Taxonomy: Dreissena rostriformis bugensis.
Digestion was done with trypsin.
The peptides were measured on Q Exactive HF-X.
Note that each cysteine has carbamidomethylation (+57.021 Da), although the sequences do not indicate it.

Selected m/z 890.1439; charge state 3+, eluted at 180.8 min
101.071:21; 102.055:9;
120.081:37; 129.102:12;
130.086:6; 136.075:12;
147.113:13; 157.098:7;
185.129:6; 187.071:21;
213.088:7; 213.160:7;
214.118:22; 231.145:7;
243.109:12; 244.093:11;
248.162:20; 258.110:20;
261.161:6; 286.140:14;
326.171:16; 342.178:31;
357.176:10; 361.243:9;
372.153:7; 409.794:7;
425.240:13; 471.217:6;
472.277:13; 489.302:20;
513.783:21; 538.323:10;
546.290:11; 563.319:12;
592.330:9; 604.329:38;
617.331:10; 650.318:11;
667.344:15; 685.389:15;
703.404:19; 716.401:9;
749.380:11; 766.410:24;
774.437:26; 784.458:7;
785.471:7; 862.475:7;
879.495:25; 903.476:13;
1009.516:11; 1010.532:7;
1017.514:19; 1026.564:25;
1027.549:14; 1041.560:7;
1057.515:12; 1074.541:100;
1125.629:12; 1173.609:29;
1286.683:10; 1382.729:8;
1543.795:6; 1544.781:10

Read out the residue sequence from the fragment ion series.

Precursor m/z 890.1439, charge 3+, neutral mass 2667.410 Da.

y ions: C-terminus first, starting mass water plus a proton (19.018):
y1 147.113: +128.095 = K
y2 248.162: +101.049 = T
y3 361.243: +113.081 = L/I
y4 489.302: +128.059 = Q
y5 604.329: +115.027 = D
y6 703.404: +99.075 = V
y7 774.437: +71.033 = A
y8 903.476: +129.039 = E
y9 1017.514: +114.038 = N
y10 1074.541: +57.027 = G
y11 1173.609: +99.068 = V
y12 1286.683: +113.074 = L/I
y? 1543.795: +257.112 = a gap, perhaps A + W, or E + Q
From the last y ion up to MH+: 1124.62 = an open gap

Reading from the N-terminal end, the b series starts at a proton (1.007):
b2 214.118: +213.111 = a gap, perhaps G + R, or N + V
b3 342.178: +128.060 = Q
b? 667.344: +325.166 = an open gap
b? 766.410: +99.066 = V
b? 879.495: +113.085 = L/I
b? 1026.564: +147.069 = F
b? 1125.629: +99.065 = V
b? 1382.729: +257.100 = a gap, perhaps A + W, or C(+57.02) + P, or E + Q

What the steps support is {213.111}Q{325.166}VLFV{257.100}LVGNEAVDQLTK; they leave the rest open. Each L may be isoleucine.

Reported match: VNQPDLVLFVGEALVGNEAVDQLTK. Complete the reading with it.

Gap 213.111 -> VN (213.111)
Gap 325.166 -> PDL (325.164)
Gap 257.100 -> GEA (257.101)
Calculated mass 2667.412 Da; observed 2667.410 Da.

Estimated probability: 99%
Identified fragments: imm Q = 101.071 | imm E = 102.055 | imm F = 120.081 | y(1)-H2O = 129.102 | y(1)-NH3 = 130.086 | y(1) = 147.113 | VG internal = 157.098 | AL internal = 185.129 | GE internal = 187.071 | PD internal = 213.088 | LV internal = 213.160 | b(2) = 214.118 | NQ internal = 243.109 | NE internal = 244.093 | y(2) = 248.162 | GEA internal = 258.110 | LF internal = 261.161 | VGE internal = 286.140 | PDL internal = 326.171 | b(3) = 342.178 | DQL internal = 357.176 | y(3) = 361.243 | GNEA internal = 372.153 | PDLV internal = 425.240 | y(4)-NH3 = 472.277 | y(4) = 489.302 | PDLVL internal = 538.323 | y(5) = 604.329 | b(6)-NH3 = 650.318 | b(6) = 667.344 | y(6)-H2O = 685.389 | y(6) = 703.404 | b(7)-NH3 = 749.380 | b(7) = 766.410 | y(7) = 774.437 | b(8)-NH3 = 862.475 | b(8) = 879.495 | y(8) = 903.476 | y(9) = 1017.514 | b(9) = 1026.564 | y(10)-NH3 = 1057.515 | y(10) = 1074.541 | b(10) = 1125.629 | y(11) = 1173.609 | y(12) = 1286.683 | b(13) = 1382.729 | y(15) = 1543.795